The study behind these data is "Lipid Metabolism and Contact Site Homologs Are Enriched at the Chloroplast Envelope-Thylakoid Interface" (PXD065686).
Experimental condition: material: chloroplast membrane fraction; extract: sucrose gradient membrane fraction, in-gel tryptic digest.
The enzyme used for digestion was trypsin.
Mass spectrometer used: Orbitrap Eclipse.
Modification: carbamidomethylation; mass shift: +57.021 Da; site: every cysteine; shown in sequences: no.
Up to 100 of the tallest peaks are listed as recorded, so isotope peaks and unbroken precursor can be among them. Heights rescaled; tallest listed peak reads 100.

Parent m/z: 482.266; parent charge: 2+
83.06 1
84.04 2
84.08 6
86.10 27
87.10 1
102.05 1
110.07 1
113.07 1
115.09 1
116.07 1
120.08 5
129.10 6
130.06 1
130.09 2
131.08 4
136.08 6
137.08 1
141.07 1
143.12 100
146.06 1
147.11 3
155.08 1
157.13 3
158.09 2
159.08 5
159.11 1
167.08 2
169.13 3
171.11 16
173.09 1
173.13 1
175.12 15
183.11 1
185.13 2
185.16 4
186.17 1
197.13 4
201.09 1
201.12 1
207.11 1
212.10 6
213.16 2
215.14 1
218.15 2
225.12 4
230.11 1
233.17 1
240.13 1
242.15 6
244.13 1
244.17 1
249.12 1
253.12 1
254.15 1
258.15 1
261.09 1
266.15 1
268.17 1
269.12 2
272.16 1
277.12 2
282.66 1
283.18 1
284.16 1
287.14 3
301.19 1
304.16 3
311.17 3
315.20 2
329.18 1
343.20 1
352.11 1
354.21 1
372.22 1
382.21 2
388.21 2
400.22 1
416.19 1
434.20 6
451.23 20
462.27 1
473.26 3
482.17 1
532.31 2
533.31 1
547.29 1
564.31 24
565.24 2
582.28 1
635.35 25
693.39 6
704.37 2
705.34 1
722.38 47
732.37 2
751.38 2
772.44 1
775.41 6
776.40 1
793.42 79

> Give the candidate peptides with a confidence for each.
GIASAIFER, 0.99

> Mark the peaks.
  175.12 y1 +R
  304.16 y2 +E
  451.23 y3 +F
  564.31 y4 +I
  282.66 y4(2+)
  635.35 y5 +A
  722.38 y6 +S
  793.42 y7 +A
  171.11 b2 +GI
  242.15 b3 +A
  329.18 b4 +S
  400.22 b5 +A
  158.09 y1-NH3
  287.14 y2-NH3
  434.20 y3-NH3
  547.29 y4-NH3
  704.37 y6-H2O
  775.41 y7-H2O
  776.40 y7-NH3
  388.21 y7-H2O(2+)
  311.17 b4-H2O
  382.21 b5-H2O
  143.12 a2
  301.19 a4
  372.22 a5
  473.26 precursor-H2O(2+)
  131.08 internal-AS-CO
  141.07 internal-AS-H2O
  157.13 internal-IA-CO
  159.08 internal-AS
  185.13 internal-IA
  212.10 internal-ASA-H2O
  230.11 internal-ASA
  249.12 internal-FE-CO
  254.15 internal-IAS-H2O
  272.16 internal-IAS
  277.12 internal-FE
  343.20 internal-IASA
  84.04 immonium E-H2O
  86.10 immonium L/I
  102.05 immonium E
  120.08 immonium F
  87.10 immonium L/I+i

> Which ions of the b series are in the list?
b2, b3, b4 and b5.

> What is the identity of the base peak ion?
The peak at m/z 143.12 belongs to a2, i.e. the first 2 residues (GI), charge 1+, minus CO.

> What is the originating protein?
AB hydrolase-1 domain-containing protein (KIW84_063530, A0A9D4WA28, Pisum sativum), residues 268 to 276.